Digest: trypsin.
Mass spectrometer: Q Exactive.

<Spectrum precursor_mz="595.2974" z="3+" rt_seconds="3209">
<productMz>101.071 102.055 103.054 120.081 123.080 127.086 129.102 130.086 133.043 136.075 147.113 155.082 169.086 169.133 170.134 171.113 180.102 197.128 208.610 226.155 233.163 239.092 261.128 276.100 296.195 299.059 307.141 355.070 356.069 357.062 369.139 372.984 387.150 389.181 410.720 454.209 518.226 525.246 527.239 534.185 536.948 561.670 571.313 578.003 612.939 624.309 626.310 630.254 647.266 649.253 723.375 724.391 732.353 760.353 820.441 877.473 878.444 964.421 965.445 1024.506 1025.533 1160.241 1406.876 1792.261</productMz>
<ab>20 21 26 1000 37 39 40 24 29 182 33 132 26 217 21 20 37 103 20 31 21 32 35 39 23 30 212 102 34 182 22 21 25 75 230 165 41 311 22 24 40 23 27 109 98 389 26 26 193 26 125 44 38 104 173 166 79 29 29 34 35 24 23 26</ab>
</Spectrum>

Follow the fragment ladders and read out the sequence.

The precursor ion (m/z 595.2974, charge 3+) has a neutral mass of 1782.870 Da.

y ladder (C-terminus first), start = water + proton (19.018):
y1 147.113: +128.095 = K
y2 307.141: +160.028 = C(+57.02)
y3 454.209: +147.068 = F
y4 525.246: +71.037 = A
y5 624.309: +99.063 = V
y6 723.375: +99.066 = V
y7 820.441: +97.066 = P
y8 877.473: +57.032 = G
Taking the last y ion from MH+ leaves 906.40 = a stretch that the mass alone does not identify

b series, N-terminal residue first, counted from a proton (1.007):
b2 261.128: +260.121 = maybe L/I + M(+15.99), or P + Y; order not shown
b3 389.181: +128.053 = Q
b4 518.226: +129.045 = E
b5 647.266: +129.040 = E
b6 760.353: +113.087 = L/I

Between the cleavages of b 760.353 and y 877.473, by the precursor mass: 147.06 = F

The steps fix (260.121 Da)QEELFGPVVAFC[Carbamidomethyl]K, where a mass stands for residues that they leave open. Leu and Ile weigh the same, so both are written L.

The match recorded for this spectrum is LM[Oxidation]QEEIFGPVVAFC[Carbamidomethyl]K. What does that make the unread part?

260.121: LM[Oxidation], 260.119 by calculation
Total: 1782.868 Da calculated, 1782.870 Da from the precursor.

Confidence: 99%
Annotated peaks: 101.071: imm Q | 102.055: imm E | 120.081: imm F | 127.086: GP-CO internal | 129.102: y_1-H2O | 130.086: y_1-NH3 | 133.043: imm C(cam) | 147.113: y_1 | 155.082: GP internal | 171.113: VA internal | 197.128: b_2-CH4SO | 261.128: b_2 | 276.100: M[Oxidation]Q internal | 296.195: PVV internal | 307.141: y_2 | 369.139: QEE-H2O internal | 387.150: QEE internal | 389.181: b_3 | 410.720: y_7 2+ | 454.209: y_3 | 518.226: b_4 | 525.246: y_4 | 534.185: M[Oxidation]QEE internal | 624.309: y_5 | 630.254: b_5-NH3 | 647.266: b_5 | 723.375: y_6 | 732.353: a_6 | 760.353: b_6 | 820.441: y_7 | 877.473: y_8 | 964.421: b_8 | 1024.506: y_9